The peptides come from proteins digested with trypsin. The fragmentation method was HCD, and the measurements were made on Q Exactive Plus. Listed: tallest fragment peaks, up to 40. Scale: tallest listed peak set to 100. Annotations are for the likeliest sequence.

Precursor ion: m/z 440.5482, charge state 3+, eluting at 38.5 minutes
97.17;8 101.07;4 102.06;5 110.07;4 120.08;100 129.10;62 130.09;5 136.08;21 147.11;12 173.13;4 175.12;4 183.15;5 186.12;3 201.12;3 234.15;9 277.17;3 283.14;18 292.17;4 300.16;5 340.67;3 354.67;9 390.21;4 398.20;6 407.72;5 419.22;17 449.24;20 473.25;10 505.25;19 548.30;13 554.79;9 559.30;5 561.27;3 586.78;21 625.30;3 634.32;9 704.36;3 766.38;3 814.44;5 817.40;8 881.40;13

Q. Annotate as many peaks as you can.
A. 147.11: y1 | 234.15: y2 | 449.24: y4 | 548.30: y5 | 766.38: y7 | 881.40: y8 | 505.25: y9++ | 586.78: y10++ | 625.30: b5 | 129.10: y1-H2O | 130.09: y1-NH3 | 817.40: y8-CH4SO | 473.25: y9-CH4SO++ | 554.79: y10-CH4SO++ | 283.14: a2 | 419.22: parent-CH4SO+++ | 292.17: internal YK | 101.07: immonium Q | 120.08: immonium F | 136.08: immonium Y

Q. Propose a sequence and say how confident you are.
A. {"FYKDAM(+15.99)VSQSK": "confident"}

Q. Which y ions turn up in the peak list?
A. y1, y2, y4, y5, y7, y8, y9 and y10.

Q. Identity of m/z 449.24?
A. The ion observed at m/z 449.24 is y4. It represents the last 4 residues (SQSK), charge 1+.